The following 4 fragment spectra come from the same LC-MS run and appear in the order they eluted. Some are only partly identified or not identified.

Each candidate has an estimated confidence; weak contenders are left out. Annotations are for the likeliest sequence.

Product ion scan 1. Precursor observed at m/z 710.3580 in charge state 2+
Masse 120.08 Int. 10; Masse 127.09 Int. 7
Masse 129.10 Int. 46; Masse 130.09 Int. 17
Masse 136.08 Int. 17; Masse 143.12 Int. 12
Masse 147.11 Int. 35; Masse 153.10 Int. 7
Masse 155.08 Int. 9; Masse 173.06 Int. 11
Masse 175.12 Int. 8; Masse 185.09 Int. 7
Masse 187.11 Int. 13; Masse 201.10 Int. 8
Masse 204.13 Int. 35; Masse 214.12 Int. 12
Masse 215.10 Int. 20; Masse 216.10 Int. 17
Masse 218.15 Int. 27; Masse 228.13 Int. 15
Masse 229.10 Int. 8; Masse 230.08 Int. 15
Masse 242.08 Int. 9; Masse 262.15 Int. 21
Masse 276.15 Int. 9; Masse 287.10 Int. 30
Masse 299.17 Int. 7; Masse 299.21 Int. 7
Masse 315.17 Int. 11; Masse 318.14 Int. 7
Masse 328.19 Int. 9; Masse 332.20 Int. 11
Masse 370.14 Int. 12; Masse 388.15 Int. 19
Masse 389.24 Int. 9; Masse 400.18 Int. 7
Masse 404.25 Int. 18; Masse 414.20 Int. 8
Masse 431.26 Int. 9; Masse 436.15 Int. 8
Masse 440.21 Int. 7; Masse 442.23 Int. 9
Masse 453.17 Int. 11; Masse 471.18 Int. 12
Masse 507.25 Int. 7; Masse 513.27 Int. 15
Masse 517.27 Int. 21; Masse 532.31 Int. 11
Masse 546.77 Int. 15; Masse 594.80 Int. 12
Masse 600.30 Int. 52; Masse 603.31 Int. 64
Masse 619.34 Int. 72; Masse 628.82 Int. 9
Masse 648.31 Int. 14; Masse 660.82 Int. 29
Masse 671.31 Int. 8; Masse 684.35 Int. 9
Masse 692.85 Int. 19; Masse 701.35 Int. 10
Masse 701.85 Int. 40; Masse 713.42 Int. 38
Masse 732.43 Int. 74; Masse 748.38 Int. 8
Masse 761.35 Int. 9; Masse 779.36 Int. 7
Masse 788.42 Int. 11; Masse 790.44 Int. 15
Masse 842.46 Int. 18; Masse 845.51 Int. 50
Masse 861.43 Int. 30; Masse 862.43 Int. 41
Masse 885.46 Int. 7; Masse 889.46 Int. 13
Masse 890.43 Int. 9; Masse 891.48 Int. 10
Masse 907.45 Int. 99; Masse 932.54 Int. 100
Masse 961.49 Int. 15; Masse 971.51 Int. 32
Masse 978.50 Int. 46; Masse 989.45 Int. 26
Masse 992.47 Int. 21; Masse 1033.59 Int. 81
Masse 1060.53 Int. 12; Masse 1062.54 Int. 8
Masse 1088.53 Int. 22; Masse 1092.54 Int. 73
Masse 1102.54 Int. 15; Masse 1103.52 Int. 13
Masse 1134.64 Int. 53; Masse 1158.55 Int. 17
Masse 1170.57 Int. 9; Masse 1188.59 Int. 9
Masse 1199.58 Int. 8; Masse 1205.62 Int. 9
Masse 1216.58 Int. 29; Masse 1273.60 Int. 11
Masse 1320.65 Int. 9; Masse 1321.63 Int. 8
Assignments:
y1 +K	147.11
y2 +G	204.13
y3 +Q	332.20
y4 +V	431.26
y8	907.45
y9 +A	978.50
y10 +N	1092.54
y10++	546.77
y11 +I	1205.62
y11++	603.31
y12 +D	1320.65
y12++	660.82
b2 +VD	215.10
b3 +I	328.19
b4 +N	442.23
b5 +A	513.27
b7 +PE(na)	761.35
b9 +VE	989.45
b10 +V	1088.53
b11 +Q	1216.58
b12 +G	1273.60
y1-H2O	129.10
y1-NH3	130.09
y3-NH3	315.17
y8-NH3	890.43
y11-NH3	1188.59
y11-NH3++	594.80
a2	187.11
a10	1060.53
precursor-H2O++	701.35
precursor-NH3++	701.85
INA internal	299.17
DINA internal	414.20
Best match: VDINAPEVEVQGK plus a sodium ion in place of a proton (+21.982 Da), site not determined
Confidence: high

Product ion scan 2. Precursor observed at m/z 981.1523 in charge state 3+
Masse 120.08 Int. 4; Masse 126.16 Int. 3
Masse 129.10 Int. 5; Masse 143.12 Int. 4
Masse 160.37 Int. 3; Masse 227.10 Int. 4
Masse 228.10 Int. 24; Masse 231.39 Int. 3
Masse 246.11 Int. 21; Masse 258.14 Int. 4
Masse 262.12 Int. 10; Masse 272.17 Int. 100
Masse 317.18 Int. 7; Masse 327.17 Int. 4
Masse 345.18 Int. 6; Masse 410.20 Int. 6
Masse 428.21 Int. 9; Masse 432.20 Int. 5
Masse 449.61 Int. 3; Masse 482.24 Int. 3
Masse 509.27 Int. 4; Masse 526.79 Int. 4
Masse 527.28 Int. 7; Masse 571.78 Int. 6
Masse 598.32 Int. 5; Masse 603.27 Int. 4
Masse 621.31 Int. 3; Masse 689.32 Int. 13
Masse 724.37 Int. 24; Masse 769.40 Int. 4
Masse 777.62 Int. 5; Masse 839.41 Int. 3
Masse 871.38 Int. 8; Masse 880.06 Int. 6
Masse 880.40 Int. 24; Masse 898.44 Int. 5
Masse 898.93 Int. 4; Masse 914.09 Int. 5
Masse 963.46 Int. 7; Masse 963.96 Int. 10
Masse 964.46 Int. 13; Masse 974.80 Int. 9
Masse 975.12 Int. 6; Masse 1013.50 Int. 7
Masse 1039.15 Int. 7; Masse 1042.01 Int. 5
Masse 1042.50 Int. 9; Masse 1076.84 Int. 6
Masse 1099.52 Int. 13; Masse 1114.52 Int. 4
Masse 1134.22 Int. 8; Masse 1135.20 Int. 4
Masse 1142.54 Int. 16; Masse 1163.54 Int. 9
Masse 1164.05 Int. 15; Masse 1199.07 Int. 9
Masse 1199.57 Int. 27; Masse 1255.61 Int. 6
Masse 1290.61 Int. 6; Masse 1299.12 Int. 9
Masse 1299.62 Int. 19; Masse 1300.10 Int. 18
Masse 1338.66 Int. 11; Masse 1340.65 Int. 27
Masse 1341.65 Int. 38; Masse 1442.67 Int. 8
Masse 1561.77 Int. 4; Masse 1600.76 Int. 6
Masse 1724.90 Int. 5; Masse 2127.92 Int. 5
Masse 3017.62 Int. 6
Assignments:
y2 +PR	272.17
y7	689.32
y11	1142.54
y11++	571.78
y12++ +V	621.31
y13 +P	1338.66
y17++	898.44
y18++ +M	963.96
y19++ +V	1013.50
y20++ +G	1042.01
y22++ +EN	1163.54
y24++ +LA	1255.61
y25++ +S	1299.12
b3 +SSA	246.11
b4 +V	345.18
b5 +S	432.20
b24++	1199.07
y25-NH3++	1290.61
b3-H2O	228.10
b4-H2O	327.17
b6-H2O	527.28
b7-H2O	598.32
b13-H2O	1199.57
a4	317.18
EK internal	258.14
LAEN internal	428.21
y22++ iso1	1164.05
y25++ iso1	1299.62
Best match: SSAVSLAENGVMAEEKPVPQLN(deam)GSTGDPR
Confidence: very high
Explained intensity: 51%
Residues the ladder does not order: S1-A3, L6-A7, E8-N9, A13-K16, P19-N22, G23-S24, T25-D27, P28-R29

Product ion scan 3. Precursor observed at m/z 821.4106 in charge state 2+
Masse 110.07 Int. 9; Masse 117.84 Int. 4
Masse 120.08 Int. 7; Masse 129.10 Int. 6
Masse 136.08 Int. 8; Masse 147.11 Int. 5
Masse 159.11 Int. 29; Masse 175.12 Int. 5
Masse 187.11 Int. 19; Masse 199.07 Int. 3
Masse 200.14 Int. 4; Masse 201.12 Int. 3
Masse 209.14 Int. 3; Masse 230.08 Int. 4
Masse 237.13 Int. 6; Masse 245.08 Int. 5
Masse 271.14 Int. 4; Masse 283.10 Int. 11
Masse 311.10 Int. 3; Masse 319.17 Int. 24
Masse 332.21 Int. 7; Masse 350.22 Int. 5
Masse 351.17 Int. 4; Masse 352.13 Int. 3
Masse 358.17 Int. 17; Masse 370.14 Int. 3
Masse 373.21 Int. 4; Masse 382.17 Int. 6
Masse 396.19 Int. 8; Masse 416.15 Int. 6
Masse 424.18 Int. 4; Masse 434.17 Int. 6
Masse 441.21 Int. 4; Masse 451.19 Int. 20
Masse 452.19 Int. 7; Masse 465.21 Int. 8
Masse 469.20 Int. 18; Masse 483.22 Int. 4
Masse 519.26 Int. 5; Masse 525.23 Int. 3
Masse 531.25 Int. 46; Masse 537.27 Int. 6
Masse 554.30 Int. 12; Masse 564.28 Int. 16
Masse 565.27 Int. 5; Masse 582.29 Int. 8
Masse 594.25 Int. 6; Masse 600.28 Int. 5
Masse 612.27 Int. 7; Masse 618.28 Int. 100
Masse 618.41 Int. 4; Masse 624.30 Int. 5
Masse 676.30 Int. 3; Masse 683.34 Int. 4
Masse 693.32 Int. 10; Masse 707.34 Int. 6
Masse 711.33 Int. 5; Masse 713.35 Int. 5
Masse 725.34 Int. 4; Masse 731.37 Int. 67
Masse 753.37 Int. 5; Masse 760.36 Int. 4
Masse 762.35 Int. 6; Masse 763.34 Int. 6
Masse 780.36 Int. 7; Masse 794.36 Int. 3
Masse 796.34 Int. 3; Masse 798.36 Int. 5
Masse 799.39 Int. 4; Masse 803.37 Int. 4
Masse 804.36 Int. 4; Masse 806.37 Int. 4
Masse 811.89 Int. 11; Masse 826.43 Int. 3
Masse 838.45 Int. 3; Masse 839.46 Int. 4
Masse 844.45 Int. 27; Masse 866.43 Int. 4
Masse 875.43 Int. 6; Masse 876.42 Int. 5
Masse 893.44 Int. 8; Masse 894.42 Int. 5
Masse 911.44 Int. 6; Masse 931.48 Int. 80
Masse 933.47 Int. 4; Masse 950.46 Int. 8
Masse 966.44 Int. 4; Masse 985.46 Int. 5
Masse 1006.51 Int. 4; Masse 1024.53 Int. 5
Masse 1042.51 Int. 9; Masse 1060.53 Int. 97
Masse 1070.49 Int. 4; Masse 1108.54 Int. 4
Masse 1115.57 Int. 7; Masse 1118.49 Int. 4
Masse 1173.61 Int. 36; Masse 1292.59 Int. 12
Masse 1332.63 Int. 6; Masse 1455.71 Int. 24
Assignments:
y1 +R	175.12
y3 +GS	319.17
y5 +PD	531.25
y6 +S	618.28
y7 +I	731.37
y8 +L	844.45
y9 +S	931.48
y10 +E	1060.53
y11 +I	1173.61
y14 +NGQ(-nh3)	1455.71
b2 +SV	187.11
b4 +NG	358.17
b5 +Q(-nh3)	469.20
b6 +I	582.29
b7 +E	711.33
b8 +S	798.36
b9 +L	911.44
b10 +I	1024.53
y7-H2O	713.35
y10-H2O	1042.51
b5-H2O	451.19
b6-H2O	564.28
b7-H2O	693.32
b8-H2O	780.36
b9-H2O	893.44
b9-NH3	894.42
a2	159.11
a5	441.21
a6	554.30
a7	683.34
SL internal	201.12
VNG internal	271.14
NGQ(-nh3) internal	283.10
VNGQ(-nh3) internal	382.17
NGQ(-nh3)I internal	396.19
Best match: SVNGQ(-nh3)IESLISPDGSR
Confidence: moderate
Lower-ranked matches: SVN(-nh3)GQIESLISPDGSR, very low
The fragments leave the site open.

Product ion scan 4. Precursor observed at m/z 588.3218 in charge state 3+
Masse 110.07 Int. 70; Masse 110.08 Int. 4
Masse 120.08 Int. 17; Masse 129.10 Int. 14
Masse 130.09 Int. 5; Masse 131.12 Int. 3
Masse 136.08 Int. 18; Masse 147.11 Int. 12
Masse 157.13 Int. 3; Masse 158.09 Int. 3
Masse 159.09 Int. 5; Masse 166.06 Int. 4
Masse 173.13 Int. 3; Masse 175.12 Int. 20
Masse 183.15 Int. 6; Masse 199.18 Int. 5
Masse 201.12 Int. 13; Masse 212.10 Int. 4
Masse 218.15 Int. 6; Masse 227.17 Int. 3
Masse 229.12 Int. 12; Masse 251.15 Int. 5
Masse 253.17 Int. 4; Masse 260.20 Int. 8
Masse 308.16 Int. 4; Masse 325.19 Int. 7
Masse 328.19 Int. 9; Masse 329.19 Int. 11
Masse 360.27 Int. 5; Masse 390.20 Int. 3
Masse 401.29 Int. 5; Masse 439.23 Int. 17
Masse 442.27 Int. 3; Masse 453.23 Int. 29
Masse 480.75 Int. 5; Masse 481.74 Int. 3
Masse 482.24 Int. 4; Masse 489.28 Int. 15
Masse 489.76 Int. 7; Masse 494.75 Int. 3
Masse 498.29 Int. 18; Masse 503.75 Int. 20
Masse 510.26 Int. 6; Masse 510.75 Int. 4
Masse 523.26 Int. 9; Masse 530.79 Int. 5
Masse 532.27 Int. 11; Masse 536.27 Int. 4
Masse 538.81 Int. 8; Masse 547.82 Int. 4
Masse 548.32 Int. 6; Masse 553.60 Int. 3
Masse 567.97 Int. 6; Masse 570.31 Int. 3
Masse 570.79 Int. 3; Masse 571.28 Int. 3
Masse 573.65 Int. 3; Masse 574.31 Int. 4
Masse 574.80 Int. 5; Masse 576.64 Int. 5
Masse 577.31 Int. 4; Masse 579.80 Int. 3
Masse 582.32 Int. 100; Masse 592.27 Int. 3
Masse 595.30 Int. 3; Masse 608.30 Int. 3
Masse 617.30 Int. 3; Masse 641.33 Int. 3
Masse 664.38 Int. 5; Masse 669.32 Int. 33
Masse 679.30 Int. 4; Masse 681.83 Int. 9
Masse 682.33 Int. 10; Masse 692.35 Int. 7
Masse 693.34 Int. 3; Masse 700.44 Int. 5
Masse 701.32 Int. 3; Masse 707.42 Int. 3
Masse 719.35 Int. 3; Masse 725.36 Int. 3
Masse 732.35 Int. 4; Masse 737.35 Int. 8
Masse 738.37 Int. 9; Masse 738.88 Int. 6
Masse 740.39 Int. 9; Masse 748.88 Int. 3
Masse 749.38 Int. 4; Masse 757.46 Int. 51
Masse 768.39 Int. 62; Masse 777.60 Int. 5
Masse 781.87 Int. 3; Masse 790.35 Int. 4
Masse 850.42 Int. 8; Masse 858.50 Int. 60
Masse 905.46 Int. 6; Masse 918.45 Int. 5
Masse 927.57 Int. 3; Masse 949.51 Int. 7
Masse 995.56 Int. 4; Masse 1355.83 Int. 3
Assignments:
y1 +R	175.12
y3 +LL	401.29
y6 +LGE	700.44
y7 +G	757.46
y8 +T	858.50
y9 +H	995.56
y9++	498.29
y10++ +V	547.82
b5	669.32
b6 +V	768.39
b7 +H	905.46
b7++	453.23
b8++ +T	503.75
b9++ +G	532.27
b12++ +LGE	681.83
y1-NH3	158.09
y9-H2O++	489.28
y10-H2O++	538.81
b4-NH3	523.26
b8-H2O++	494.75
b10-H2O++	579.80
b11-H2O++	608.30
a5	641.33
a6	740.39
precursor-H2O+++	582.32
LL-CO internal	199.18
EV-CO internal	201.12
LL internal	227.17
EV internal	229.12
H immonium	110.07
b12++ iso1	682.33
Best match: (+26)-LRDEEVHTGLGELLR
Confidence: very low

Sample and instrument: Source species: Mus musculus. Proteins were cut into peptides with trypsin. The fragmentation method was HCD, and the measurements were made on Orbitrap Exploris 480.